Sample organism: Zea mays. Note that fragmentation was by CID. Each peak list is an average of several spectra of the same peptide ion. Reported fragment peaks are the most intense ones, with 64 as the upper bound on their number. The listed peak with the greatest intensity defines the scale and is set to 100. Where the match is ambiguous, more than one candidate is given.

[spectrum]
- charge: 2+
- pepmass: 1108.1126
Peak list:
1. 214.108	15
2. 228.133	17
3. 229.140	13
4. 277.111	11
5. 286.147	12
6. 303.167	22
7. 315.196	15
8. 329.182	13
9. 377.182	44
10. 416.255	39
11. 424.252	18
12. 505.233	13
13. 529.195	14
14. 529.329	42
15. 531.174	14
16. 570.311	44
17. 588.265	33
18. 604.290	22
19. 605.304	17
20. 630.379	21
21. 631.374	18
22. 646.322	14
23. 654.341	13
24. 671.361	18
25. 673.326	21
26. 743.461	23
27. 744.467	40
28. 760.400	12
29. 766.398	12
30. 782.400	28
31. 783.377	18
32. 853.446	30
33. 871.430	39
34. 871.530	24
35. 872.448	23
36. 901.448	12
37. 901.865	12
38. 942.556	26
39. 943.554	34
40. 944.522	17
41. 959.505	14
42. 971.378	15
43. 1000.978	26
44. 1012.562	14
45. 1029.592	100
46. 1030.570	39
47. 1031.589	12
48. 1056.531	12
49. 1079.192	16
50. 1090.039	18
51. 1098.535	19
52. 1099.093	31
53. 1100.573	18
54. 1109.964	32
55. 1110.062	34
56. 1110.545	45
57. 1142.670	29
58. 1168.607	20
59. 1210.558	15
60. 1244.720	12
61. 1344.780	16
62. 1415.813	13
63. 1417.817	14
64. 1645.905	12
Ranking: {"VQTLQTEATTLSAQLTLLQVG": 0.99}
Monoisotopic mass: 2214.2107 Da; Share of listed intensity explained: 51%; Cleavages seen: 15 of 20
Peaks accounted for: b2+ = 228.133 | y3-NH3+ = 286.147 | y3+ = 303.167 | b3+ = 329.182 | y4+ = 416.255 | b4-H2O+ = 424.252 | y5+ = 529.329 | b5+ = 570.311 | y6+ = 630.379 | y6+ isotope = 631.374 | b6-NH3+ = 654.341 | b6+ = 671.361 | y7+ = 743.461 | b7-H2O+ = 782.400 | b7-NH3+ = 783.377 | b8-H2O+ = 853.446 | b8+ = 871.430 | y8+ = 871.530 | b8+ isotope = 872.448 | y9+ = 942.556 | y10-NH3+ = 1012.562 | y10+ = 1029.592 | b10-NH3+ = 1056.531 | precursor-H2O++ = 1099.093 | y11+ = 1142.670 | b11-H2O+ = 1168.607 | y13+ = 1344.780 | y14+ = 1415.813 | y16+ = 1645.905